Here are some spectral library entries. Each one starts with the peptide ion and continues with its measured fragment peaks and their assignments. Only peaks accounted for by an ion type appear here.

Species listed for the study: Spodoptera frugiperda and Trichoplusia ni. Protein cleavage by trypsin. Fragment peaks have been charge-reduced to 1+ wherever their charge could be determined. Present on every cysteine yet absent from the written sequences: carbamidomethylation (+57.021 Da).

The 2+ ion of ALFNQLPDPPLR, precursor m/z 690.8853
120.081 24 immonium F
157.134 9 a2
175.119 7 y1
185.129 8 b2
213.087 1 internal PD
214.155 1 internal QL-CO
242.150 2 internal QL
243.109 5 internal NQ
262.119 6 internal FN
332.197 2 b3
390.177 5 internal FNQ
446.241 2 b4
465.283 4 y4-NH3
482.309 100 y4
503.261 2 internal LFNQ
557.272 2 b5-NH3
574.298 2 b5
694.389 10 y6
807.473 4 y7
935.534 2 y8
1049.574 4 y9
1196.642 1 y10
Conf.: 0.99

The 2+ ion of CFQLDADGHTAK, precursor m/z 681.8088
110.072 15 immonium H
120.081 13 immonium F
129.102 10 y1-H2O
130.086 7 y1-NH3
133.043 20 a1
147.113 12 y1
195.088 3 internal GH
201.123 2 y2-NH3
218.150 5 y2
239.114 4 internal HT
244.093 2 internal ADG
276.134 6 internal FQ
280.111 100 a2
296.135 3 internal GHT
308.106 28 b2
319.197 9 y3
367.172 2 internal GHTA
418.153 3 b3-H2O
419.139 5 b3-NH3
436.164 29 b3
438.246 3 y4-H2O
456.257 5 y4
513.278 20 y5
519.253 3 y10-H2O(2+)
610.288 2 y6-H2O
628.305 6 y6
699.342 13 y7
796.356 6 y8-H2O
814.368 21 y8
909.434 7 y9-H2O
927.452 19 y9
1037.502 3 y10-H2O
1038.487 12 y10-NH3
1055.510 6 y10
Conf.: 0.99

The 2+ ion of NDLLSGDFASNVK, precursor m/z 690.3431
120.081 27 immonium F
129.102 15 y1-H2O
130.086 10 y1-NH3
147.113 20 y1
173.128 6 internal LS-CO
183.113 6 internal LS-H2O
186.123 8 internal NV-CO
199.180 9 internal LL-CO
201.123 19 internal LS
202.082 33 a2
212.067 5 b2-H2O
213.051 5 b2-NH3
214.119 5 internal NV
219.113 5 internal FA
227.175 5 internal LL
229.118 8 internal DL
230.077 98 b2
246.181 14 y2
315.166 12 a3
325.150 11 b3-H2O
326.135 12 b3-NH3
343.161 100 b3
343.201 17 y3-NH3
360.225 28 y3
447.257 21 y4
518.294 9 y5
525.262 6 b5-H2O
543.278 7 b5
665.362 16 y6
837.409 17 y8
924.442 52 y9
1037.526 23 y10
1150.614 5 y11
Conf.: 0.99

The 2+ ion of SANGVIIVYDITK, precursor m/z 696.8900
129.102 85 y1-H2O
130.086 54 y1-NH3
131.081 77 a2
136.076 64 immonium Y
147.113 98 y1
159.077 73 b2
230.149 13 y2-H2O
248.160 60 y2
271.139 78 internal NGV
326.244 37 internal VII
330.138 69 b4
361.244 44 y3
378.165 60 internal VYD
401.216 35 a5
411.197 17 b5-H2O
412.181 28 b5-NH3
429.206 18 b5
476.272 48 y4
493.231 12 internal YDIT
542.288 16 b6
639.335 74 y5
738.404 67 y6
851.490 70 y7
964.574 100 y8
Conf.: 0.99

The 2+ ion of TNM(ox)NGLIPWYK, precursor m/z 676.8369
129.103 37 y1-H2O
130.087 25 y1-NH3
136.076 23 immonium Y
147.113 41 y1
159.092 8 immonium W
198.087 6 b2-H2O
199.071 7 b2-NH3
216.098 18 b2
310.176 46 y2
447.202 17 internal PWY
496.258 11 y3
517.171 7 b5-NH3
593.309 100 y4
706.395 9 y5
876.505 5 y7
Conf.: 0.99